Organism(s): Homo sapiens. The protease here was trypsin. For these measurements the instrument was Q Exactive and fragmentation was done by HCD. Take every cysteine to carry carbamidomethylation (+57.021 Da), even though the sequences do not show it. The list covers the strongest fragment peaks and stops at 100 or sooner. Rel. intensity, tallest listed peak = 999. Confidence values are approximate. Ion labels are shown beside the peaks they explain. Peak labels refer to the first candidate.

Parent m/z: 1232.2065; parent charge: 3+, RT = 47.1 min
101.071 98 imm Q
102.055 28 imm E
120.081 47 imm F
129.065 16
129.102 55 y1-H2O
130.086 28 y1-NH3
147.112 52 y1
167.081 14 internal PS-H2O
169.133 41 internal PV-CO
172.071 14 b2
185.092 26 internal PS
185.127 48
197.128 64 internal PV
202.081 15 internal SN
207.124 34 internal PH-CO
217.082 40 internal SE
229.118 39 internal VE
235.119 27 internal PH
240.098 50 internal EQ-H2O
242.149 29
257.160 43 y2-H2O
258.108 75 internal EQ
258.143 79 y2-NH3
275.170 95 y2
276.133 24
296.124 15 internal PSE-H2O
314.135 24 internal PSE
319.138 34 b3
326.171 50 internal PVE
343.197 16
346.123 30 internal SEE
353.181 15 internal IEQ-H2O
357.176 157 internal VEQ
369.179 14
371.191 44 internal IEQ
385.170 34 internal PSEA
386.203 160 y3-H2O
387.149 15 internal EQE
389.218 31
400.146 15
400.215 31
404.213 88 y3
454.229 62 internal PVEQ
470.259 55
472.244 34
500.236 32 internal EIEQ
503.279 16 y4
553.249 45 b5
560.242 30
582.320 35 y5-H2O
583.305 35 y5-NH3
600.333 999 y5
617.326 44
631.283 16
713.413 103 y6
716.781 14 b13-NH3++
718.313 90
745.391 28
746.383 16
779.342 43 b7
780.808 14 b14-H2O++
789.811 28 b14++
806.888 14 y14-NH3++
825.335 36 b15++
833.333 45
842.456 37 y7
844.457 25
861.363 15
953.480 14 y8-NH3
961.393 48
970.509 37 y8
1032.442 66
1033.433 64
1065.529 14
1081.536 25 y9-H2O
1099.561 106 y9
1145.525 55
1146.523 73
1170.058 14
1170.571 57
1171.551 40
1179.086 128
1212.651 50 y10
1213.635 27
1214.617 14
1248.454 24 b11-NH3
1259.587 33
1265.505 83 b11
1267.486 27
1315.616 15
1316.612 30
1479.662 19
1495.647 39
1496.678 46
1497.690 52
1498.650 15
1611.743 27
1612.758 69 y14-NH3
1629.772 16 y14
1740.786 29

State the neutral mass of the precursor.
3693.598 Da, calculated as (m/z − 1.00728) × 3.

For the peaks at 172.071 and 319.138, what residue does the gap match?
Measured gap 147.067 versus residue mass 147.068: a match to phenylalanine (F).

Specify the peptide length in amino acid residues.
A total of 33 residues.

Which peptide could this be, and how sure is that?
NGFPHPEPDCNPSEAASEESNSEIEQEIPVEQK
Estimated confidence: 0.99

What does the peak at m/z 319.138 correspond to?
m/z 319.138 = b3; the first 3 residues (NGF), charge 1+.